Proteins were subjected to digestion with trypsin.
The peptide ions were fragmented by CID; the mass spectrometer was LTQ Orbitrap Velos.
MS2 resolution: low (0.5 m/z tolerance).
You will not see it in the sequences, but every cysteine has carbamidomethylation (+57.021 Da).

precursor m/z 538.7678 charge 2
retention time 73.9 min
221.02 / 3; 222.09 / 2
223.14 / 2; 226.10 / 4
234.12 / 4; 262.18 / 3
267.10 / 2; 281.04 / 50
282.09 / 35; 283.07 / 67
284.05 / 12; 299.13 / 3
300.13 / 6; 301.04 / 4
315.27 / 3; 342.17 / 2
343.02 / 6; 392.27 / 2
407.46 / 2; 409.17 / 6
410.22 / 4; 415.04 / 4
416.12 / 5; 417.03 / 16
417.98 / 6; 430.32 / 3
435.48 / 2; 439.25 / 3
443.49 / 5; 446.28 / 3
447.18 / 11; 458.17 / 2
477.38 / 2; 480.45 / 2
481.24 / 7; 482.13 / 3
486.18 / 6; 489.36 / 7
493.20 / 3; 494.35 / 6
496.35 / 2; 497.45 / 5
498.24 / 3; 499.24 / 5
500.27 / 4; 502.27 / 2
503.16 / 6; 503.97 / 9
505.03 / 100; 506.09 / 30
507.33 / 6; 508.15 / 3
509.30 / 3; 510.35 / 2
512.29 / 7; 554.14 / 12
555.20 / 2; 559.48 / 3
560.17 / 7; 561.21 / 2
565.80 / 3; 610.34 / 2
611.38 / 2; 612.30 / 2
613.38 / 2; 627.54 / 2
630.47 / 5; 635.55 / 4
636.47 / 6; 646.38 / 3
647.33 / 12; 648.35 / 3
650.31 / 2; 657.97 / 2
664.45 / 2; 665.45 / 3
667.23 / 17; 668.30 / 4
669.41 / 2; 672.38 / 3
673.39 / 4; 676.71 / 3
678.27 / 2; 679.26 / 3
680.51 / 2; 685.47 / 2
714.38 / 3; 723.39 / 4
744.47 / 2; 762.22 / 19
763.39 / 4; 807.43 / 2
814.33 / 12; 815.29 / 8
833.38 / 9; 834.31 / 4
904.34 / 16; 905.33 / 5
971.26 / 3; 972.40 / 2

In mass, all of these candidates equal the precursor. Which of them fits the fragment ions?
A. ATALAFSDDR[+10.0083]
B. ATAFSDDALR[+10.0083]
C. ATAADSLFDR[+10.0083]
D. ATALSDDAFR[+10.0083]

Select C (ATAADSLFDR[+10.0083]). How many b and y ions does each candidate match? 7 for A, 5 for B, 12 for C and 5 for D.

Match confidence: 99%
Explained peaks:
300.13: y2
447.18: y3
560.17: y4
647.33: y5
762.22: y6
833.38: y7
417.03: y7^2+
904.34: y8
283.07: y2-NH3
226.10: b3-H2O
499.24: b6-H2O
561.21: y4 M+1
648.35: y5 M+1
763.39: y6 M+1
834.31: y7 M+1
905.33: y8 M+1